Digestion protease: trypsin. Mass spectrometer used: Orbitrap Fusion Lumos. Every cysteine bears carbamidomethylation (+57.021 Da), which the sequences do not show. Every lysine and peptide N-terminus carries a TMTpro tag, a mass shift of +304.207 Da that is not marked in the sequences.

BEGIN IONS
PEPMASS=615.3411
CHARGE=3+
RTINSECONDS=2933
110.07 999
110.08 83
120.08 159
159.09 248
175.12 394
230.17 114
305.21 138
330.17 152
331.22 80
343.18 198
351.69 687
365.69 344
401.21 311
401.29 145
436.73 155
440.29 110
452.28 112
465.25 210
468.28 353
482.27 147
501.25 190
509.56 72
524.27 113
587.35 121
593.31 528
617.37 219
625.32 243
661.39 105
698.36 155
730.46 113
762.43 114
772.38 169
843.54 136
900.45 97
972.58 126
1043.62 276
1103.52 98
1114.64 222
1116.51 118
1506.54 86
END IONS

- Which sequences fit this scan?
  CQHAAEIITDLLR
Certainty: 99%

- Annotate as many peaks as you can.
  110.07: immonium H, 175.12: y1, 305.21: cleaved tag, 330.17: internal-ITD, 365.69: b3++, 401.21: b4++, 401.29: y3, 436.73: b5++, 465.25: b1, 501.25: b6++, 593.31: b2, 617.37: y5, 730.46: y6, 843.54: y7, 972.58: y8, 1043.62: y9, 1114.64: y10

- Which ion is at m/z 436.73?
  m/z 436.73 represents b5++, namely the first 5 residues (CQHAA), charge 2+.

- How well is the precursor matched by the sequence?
  The expected m/z is 615.3388, making the error +3.7 ppm.

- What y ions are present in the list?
  y1, y3, y5, y6, y7, y8, y9 and y10.

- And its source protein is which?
  Far upstream element-binding protein 1 (Fubp1, Q91WJ8), residues 328 to 340.